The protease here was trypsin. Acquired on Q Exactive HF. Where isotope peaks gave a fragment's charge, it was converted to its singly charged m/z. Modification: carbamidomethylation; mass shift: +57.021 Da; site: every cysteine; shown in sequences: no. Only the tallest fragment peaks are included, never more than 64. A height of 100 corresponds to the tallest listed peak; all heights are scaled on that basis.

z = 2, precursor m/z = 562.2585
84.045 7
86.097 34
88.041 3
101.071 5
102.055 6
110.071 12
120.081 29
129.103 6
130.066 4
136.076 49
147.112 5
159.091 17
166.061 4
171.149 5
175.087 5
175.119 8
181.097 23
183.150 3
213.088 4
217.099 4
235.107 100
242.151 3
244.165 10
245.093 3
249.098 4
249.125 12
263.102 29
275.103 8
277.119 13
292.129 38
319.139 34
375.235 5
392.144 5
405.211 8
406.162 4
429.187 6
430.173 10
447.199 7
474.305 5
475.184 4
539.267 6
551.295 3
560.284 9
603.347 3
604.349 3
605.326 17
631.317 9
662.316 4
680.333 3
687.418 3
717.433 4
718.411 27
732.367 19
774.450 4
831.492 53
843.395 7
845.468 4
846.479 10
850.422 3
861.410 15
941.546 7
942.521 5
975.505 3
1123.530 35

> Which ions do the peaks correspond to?
319.139 → y2
447.199 → y3
560.284 → y4
631.317 → y5
732.367 → y6
861.410 → y7
263.102 → b2
392.144 → b3
429.187 → y3-H2O
430.173 → y3-NH3
843.395 → y7-H2O
245.093 → b2-H2O
475.184 → b4-H2O
88.041 → a1
235.107 → a2
242.151 → int(IQ)
249.125 → int(FE-CO)
277.119 → int(FE)
84.045 → immonium E-H2O
86.097 → immonium L/I
101.071 → immonium Q
102.055 → immonium E
110.071 → immonium H
120.081 → immonium F
136.076 → immonium Y

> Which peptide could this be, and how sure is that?
DFETAIQHY (confidence 0.99)

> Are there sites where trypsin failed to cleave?
Missed sites: 0.

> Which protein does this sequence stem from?
Hsp70-Hsp90 organizing protein 1 (HOP1, Q9LNB6), residues 259 to 267 (shared; other genes: 4).

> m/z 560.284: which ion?
mz=560.284; ion=y4; description=the last 4 residues (IQHY), charge 1+